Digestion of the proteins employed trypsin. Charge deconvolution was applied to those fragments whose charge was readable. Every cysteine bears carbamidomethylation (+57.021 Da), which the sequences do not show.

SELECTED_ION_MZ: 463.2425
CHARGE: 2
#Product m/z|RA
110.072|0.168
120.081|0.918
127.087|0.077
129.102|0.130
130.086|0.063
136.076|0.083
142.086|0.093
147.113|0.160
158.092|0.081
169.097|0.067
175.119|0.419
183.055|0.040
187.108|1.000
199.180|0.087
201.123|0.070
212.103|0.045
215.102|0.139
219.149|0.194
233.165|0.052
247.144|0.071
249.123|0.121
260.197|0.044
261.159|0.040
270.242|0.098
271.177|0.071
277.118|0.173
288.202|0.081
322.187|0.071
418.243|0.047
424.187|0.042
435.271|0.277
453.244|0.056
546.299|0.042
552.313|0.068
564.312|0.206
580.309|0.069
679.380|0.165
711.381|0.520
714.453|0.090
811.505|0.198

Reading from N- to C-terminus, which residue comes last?
Arginine, i.e. R.

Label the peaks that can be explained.
y1 (175.119), y2 (288.202), y3 (435.271), y4 (564.312), y5 (711.381), b2 (215.102), y1-17 (158.092), y2-17 (271.177), y3-17 (418.243), y4-18 (546.299), a2 (187.108), int(VF-28) (219.149), int(FL-28) (233.165), int(VF) (247.144), int(FE-28) (249.123), int(FL) (261.159), int(FE) (277.118), int(FEF) (424.187), imm(F) (120.081)

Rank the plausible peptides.
DVFEFLR
Match probability: 0.99

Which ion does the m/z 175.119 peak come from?
m/z 175.119 is identified as y1, representing the last residue (R), charge 1+.

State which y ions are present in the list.
y1, y2, y3, y4 and y5.